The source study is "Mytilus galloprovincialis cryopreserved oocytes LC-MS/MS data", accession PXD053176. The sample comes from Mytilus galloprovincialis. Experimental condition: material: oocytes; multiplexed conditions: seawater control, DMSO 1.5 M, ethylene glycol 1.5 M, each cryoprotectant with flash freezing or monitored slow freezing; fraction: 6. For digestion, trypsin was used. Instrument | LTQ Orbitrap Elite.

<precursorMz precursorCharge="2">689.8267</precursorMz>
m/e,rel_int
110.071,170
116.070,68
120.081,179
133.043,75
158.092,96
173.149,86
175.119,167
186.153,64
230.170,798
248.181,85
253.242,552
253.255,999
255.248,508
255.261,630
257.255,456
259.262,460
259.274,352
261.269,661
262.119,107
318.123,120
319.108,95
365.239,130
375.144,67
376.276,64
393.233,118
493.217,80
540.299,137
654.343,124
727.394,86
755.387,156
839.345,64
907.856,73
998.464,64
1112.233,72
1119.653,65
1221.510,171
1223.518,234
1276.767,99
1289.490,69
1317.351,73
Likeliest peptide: (+229.16)-YFNTMTGC(+57.02)R
Estimated probability: 99%
Elemental formula: C56[13C]4H92N15[15N]O17S2; Precursor error: +1.2 ppm; Backbone bonds with an ion: 6 of 8; Protein's organism: Mytilus galloprovincialis; Neutral mass: 1377.639 Da
Interpreted peaks: 120.081 = imm. F | 133.043 = imm. C(cam) | 158.092 = y(1)-NH3 | 175.119 = y(1) | 230.170 = tag ion | 318.123 = y(2)-NH3 | 365.239 = a(1) | 375.144 = y(3)-NH3 | 393.233 = b(1) | 493.217 = y(4) | 540.299 = b(2) | 654.343 = b(3) | 727.394 = a(4) | 755.387 = b(4) | 839.345 = y(7)